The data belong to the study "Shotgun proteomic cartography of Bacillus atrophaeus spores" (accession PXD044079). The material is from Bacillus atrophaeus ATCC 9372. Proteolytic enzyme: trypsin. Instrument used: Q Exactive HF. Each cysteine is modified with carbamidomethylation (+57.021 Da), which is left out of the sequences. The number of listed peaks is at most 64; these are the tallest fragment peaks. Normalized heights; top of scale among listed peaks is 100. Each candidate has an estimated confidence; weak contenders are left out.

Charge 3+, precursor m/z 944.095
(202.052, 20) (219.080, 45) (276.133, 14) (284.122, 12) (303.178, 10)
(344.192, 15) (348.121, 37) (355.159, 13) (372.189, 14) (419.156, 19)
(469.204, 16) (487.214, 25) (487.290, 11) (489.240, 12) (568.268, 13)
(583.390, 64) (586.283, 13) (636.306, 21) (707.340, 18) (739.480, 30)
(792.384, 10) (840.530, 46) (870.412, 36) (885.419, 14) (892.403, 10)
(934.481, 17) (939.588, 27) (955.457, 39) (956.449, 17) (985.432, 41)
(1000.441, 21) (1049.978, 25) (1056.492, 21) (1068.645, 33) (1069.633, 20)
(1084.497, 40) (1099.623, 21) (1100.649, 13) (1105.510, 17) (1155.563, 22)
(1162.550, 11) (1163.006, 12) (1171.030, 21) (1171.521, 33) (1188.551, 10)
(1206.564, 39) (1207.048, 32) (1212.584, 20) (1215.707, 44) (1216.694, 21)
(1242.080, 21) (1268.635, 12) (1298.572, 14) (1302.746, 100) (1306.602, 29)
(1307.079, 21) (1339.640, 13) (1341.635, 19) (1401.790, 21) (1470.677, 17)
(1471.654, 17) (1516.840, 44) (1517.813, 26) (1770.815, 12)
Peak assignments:
219.080,b2
985.432,y8
1084.497,y9
1206.564,y20(2+)
348.121,b3
870.412,y7
1171.521,b20(2+)
1306.602,y22(2+)
1049.978,y17(2+)
636.306,y5
1171.030,y19(2+)
1242.080,y21(2+)
1000.441,y16(2+)
1212.584,y10
1341.635,y11
419.156,b4
707.340,y6
1470.677,y12
1105.510,y18-17(2+)
885.419,y14(2+)
276.133,int AFG
355.159,b4-64
489.240,y4
284.122,b3-64
1163.006,b20-17(2+)
303.178,y2
792.384,y13(2+)
Top candidate: AM[Oxidation]EAANQVDDWIEEKVDYAFGEQR (0.99)
Molecular formula: C122H180N32O44S | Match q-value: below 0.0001 | Protein's organism: Bacillus atrophaeus | Precursor neutral mass: 2829.263 Da | Order not shown by the fragments: A1-M2, N6-Q7, G21-E22, Q23-R24
Further peaks fit a co-eluting peptide: TGGGVDVSFEVTGVPVVLR/2 at m/z 944.52, with b5 372.189, b6 487.214, y5 583.390, b7 586.283, y7 739.480, y8 840.530, y9 939.588, y11 1215.707